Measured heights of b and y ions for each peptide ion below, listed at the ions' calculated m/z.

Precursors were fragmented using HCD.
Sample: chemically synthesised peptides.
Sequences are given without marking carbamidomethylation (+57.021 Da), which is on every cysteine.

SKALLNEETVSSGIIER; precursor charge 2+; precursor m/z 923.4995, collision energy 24
1) 175.119/21 <y1>
2) 216.134/24 <b2>
3) 287.171/25 <b3>
4) 304.162/14 <y2>
5) 400.255/25 <b4>
6) 417.246/18 <y3>
7) 513.340/43 <b5>
8) 674.383/19 <y6>
9) 756.425/18 <b7>
10) 761.415/62 <y7>
11) 815.936/27 <y15²⁺>
12) 860.484/22 <y8>
13) 879.983/14 <y16²⁺>
14) 885.468/29 <b8>
15) 961.531/60 <y9>
16) 986.515/19 <b9>
17) 1085.584/19 <b10>
18) 1090.574/43 <y10>
19) 1219.616/37 <y11>
20) 1333.659/100 <y12>
21) 1429.753/25 <b14>
22) 1446.743/67 <y13>
23) 1559.828/29 <y14>
24) 1630.865/36 <y15>

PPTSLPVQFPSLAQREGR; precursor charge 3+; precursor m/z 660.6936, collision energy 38
1) 175.119/76 <y1>
2) 181.095/10 <y3²⁺>
3) 195.113/11 <b2>
4) 232.140/18 <y2>
5) 296.160/5 <b3>
6) 383.193/12 <b4>
7) 496.277/9 <b5>
8) 507.278/8 <y9²⁺>
9) 580.812/13 <y10²⁺>
10) 644.841/12 <y11²⁺>
11) 645.343/10 <y5>
12) 694.376/10 <y12²⁺>
13) 742.902/100 <y13²⁺>
14) 799.444/14 <y14²⁺>
15) 842.960/22 <y15²⁺>
16) 893.484/48 <y16²⁺>
17) 1013.549/10 <y9>

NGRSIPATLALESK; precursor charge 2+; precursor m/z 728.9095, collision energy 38
1) 147.113/42 <y1>
2) 234.145/100 <y2>
3) 328.173/6 <b3>
4) 363.187/18 <y3>
5) 399.217/35 <b8²⁺>
6) 415.205/12 <b4>
7) 455.759/34 <b9²⁺>
8) 476.271/18 <y4>
9) 491.277/14 <b10²⁺>
10) 528.289/22 <b5>
11) 547.309/18 <y5>
12) 696.379/22 <b7>
13) 797.426/63 <b8>
14) 910.510/35 <b9>
15) 929.530/7 <y9>
16) 981.548/80 <b10>
17) 1094.632/17 <b11>
18) 1223.674/26 <b12>

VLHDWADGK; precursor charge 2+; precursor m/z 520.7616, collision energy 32
1) 147.113/8 <y1>
2) 204.134/55 <y2>
3) 213.160/6 <b2>
4) 233.126/1 <b4²⁺>
5) 319.161/9 <y3>
6) 350.219/17 <b3>
7) 390.198/8 <y4>
8) 414.685/100 <y7²⁺>
9) 465.246/8 <b4>
10) 471.227/26 <y8²⁺>
11) 576.278/20 <y5>
12) 651.325/4 <b5>
13) 691.305/36 <y6>
14) 722.362/3 <b6>
15) 828.363/39 <y7>
16) 837.389/10 <b7>
17) 894.410/1 <b8>
18) 941.448/4 <y8>